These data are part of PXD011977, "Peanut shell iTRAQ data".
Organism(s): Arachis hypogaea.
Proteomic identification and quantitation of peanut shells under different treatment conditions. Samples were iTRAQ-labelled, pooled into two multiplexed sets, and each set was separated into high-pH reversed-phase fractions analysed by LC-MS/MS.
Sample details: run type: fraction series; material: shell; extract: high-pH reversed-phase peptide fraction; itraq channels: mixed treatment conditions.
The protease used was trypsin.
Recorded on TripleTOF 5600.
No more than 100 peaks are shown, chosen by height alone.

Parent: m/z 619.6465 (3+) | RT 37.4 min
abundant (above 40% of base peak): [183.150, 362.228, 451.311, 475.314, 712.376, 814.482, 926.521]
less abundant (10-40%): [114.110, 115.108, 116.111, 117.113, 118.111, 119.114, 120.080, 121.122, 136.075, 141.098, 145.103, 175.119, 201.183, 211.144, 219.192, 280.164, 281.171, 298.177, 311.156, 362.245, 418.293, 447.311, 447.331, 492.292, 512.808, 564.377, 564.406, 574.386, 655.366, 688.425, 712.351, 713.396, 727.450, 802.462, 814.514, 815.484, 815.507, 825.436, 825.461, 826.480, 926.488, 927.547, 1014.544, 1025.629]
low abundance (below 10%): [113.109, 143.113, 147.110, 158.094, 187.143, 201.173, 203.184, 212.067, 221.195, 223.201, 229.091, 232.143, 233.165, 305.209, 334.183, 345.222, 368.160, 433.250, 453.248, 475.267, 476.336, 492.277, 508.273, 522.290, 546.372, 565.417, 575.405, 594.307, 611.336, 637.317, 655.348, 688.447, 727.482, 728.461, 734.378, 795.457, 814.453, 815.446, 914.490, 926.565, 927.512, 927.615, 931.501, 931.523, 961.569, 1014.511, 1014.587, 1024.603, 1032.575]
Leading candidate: no reliable match